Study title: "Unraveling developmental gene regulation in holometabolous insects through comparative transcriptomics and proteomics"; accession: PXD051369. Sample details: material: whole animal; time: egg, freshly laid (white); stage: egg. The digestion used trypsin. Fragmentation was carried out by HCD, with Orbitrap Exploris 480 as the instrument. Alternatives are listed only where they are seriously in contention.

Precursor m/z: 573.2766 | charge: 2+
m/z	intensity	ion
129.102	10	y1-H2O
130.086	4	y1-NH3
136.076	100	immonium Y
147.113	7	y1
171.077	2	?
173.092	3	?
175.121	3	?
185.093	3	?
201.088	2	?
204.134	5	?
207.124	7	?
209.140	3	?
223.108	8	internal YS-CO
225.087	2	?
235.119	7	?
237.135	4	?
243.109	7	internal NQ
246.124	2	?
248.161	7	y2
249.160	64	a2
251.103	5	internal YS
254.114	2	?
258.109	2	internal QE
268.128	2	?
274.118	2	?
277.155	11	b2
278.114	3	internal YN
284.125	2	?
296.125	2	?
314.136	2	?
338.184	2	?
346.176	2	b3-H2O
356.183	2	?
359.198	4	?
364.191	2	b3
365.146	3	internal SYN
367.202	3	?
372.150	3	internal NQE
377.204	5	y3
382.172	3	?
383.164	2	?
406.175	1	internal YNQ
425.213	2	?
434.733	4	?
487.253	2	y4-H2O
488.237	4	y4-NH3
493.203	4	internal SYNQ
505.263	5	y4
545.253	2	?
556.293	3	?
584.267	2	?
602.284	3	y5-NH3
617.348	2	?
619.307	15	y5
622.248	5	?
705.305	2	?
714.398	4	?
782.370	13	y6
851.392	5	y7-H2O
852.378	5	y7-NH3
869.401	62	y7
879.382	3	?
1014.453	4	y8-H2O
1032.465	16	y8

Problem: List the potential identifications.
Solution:
  LYSYNQETK - near certain, 99%

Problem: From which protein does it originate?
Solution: Chymotrypsin inhibitor SCI-III (P07481), residues 26 to 34; number of other genes with the same peptide: 3.

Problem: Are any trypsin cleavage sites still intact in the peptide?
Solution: There are none.